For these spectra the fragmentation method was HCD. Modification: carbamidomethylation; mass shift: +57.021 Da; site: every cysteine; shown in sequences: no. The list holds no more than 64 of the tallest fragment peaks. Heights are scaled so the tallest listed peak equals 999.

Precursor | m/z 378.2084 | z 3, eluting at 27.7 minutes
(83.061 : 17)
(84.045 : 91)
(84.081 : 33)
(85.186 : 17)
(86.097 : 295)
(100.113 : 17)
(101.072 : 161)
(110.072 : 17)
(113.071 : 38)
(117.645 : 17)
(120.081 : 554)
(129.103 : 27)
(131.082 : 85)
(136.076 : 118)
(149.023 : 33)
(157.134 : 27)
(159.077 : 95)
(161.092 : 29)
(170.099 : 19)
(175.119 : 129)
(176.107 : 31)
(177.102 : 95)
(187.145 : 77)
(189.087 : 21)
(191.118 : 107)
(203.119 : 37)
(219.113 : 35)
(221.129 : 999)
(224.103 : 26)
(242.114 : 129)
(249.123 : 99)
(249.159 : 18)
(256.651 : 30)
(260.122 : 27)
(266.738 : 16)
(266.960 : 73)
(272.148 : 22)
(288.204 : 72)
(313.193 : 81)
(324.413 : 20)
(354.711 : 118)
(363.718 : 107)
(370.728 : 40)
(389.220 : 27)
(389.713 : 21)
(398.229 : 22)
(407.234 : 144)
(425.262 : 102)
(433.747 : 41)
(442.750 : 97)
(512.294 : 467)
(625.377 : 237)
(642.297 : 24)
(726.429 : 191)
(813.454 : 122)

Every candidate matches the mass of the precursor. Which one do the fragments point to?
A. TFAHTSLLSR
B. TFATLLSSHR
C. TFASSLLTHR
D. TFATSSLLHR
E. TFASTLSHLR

Candidate E. Matched b and y ions per candidate: 5 for A, 5 for B, 7 for C, 8 for D and 13 for E.

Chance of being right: 99%
Peaks accounted for: 86.097 is imm. L/I, 110.072 is imm. H, 120.081 is imm. F, 131.082 is internal-AS-CO, 159.077 is internal-AS, 161.092 is internal-ST-CO, 175.119 is y1, 189.087 is internal-ST, 191.118 is internal-FA-CO, 219.113 is internal-FA, 221.129 is a2, 249.123 is b2, 256.651 is y4++, 288.204 is y2, 313.193 is y5++, 354.711 is y6-H2O++, 363.718 is y6++, 398.229 is y7-H2O++, 407.234 is y7++, 425.262 is y3, 433.747 is y8-H2O++, 442.750 is y8++, 512.294 is y4, 625.377 is y5, 726.429 is y6, 813.454 is y7